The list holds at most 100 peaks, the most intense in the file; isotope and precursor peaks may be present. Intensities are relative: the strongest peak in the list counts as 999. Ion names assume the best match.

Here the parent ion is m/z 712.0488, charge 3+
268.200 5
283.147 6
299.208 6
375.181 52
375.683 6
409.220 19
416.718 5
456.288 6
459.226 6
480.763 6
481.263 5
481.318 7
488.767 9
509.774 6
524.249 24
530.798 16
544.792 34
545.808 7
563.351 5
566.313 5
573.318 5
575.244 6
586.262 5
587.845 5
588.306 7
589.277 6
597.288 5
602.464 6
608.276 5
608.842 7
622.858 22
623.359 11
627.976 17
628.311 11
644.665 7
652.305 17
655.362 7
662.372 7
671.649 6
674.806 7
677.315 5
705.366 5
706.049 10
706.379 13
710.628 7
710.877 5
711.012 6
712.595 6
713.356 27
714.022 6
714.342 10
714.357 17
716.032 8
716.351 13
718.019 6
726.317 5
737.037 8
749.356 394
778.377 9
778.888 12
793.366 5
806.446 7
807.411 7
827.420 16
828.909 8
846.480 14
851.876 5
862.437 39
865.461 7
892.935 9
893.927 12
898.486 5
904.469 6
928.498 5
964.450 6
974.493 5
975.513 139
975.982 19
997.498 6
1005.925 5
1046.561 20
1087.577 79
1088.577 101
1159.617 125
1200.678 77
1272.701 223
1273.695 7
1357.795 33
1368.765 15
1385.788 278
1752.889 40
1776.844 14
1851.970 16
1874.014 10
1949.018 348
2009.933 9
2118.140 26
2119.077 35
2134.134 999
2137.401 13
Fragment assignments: y3 +FSR = 409.220, y4 +D = 524.249, y5 +Q = 652.305, y6 +P = 749.356, y6^2 = 375.181, y7 +L = 862.437, y8 +L = 975.513, y9 +A = 1046.561, y15^2 = 827.420, y16 +V = 1752.889, y17 +V = 1851.970, y18 +P = 1949.018, b5 = 481.318, b8 +VEH = 846.480, b9^2 +N = 480.763, b11 +GA = 1088.577, b11^2 = 544.792, b12 +A = 1159.617, b13 +L = 1272.701, b14 +L = 1385.788, b6-17 = 563.351, b14-17 = 1368.765, b18-17^2 = 928.498, a14 = 1357.795, precursor-18^3 = 706.049, precursor = 2134.134, internal PQDFS = 575.244, y6^2+i = 375.683, b9^2+i = 481.263, precursor-18^3+i = 706.379, b13+i = 1273.695
Candidates:
1. GKPVVVEHNGAALLPQDFSR (99%)
Chemical formula: C95H152N28O28; Calculated mass: 2133.1331 Da; Explained intensity: 80%; Cleavages seen: 13 of 19; Protein's organism: Akkermansia muciniphila; Observed mass: 2133.125 Da

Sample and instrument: The origin of the sample is Akkermansia muciniphila ATCC BAA-835. Protease used: trypsin. Source instrument: timsTOF Pro.